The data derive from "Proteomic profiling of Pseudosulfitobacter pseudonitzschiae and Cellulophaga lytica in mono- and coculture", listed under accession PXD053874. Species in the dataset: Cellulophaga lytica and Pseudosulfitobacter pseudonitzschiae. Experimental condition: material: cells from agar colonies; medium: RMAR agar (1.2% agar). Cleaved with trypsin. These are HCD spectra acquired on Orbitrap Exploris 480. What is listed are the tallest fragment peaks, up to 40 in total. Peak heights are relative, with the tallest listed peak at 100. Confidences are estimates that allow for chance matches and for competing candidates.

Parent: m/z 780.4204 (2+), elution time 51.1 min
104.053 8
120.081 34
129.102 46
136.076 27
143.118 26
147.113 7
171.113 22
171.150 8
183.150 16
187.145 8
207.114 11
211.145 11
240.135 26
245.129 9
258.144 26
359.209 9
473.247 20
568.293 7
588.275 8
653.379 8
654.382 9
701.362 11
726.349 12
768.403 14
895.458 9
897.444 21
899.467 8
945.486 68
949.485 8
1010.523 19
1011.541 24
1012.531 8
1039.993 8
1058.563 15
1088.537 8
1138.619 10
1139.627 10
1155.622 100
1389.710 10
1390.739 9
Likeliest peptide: GISFPLPFISYYR 99%
Modified residues: none
Formula: C78H110N16O18
Monoisotopic mass: 1558.8184 Da
Share of listed intensity explained: 60%
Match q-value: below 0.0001
Protein match: DUF6268 domain-containing protein (Celly_3256, F0RF57)
Residues whose order the peaks leave open: G1-I2, P7-F8, S10-R13
Fragment assignments: {"immonium F": 120.08, "immonium Y": 136.08, "a2": 143.12, "b2": 171.11, "internal PL-CO": 183.15, "internal PL": 211.15, "b3-H2O": 240.14, "internal FP": 245.13, "b3": 258.14, "y7++": 473.25, "y4": 588.28, "y5": 701.36, "y7": 945.49, "y8": 1058.56, "y9": 1155.62, "y11": 1389.71}